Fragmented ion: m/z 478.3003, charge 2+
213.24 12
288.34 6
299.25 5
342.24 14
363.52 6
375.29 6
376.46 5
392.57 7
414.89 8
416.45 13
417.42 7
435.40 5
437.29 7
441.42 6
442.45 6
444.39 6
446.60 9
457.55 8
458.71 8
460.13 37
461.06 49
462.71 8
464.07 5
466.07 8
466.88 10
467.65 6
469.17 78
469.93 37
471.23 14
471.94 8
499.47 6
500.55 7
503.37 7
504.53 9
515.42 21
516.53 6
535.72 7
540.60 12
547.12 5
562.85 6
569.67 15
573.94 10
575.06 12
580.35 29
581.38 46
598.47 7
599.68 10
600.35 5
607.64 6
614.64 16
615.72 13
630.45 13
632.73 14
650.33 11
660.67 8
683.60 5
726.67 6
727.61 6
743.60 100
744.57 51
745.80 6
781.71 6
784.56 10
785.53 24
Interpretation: IVEVVQLR
Certainty: 99%
Mods: none
Elemental formula: C43H78N12O12
Calculated mass: 954.5862 Da
Bonds covered: 6 of 7
Precursor neutral mass: 954.586 Da
Marked peaks: y2 288.34, y3 416.45, y4 515.42, y5 614.64, y6 743.60, b2 213.24, b3 342.24, b4 441.42, b5 540.60, b7 781.71, precursor-H2O++ 469.17, y4 iso1 516.53, y6 iso1 744.57

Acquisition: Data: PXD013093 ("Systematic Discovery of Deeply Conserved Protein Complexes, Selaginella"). Sample origin: Selaginella moellendorffii. Recorded for this sample: run type: fraction series; material: green tissue; extract: native protein extract, size exclusion chromatography; fraction: SEC fraction 03. Protease for the digest: trypsin. MS used: Orbitrap Fusion Lumos. Low-resolution MS/MS; allow 0.5 m/z on fragment masses.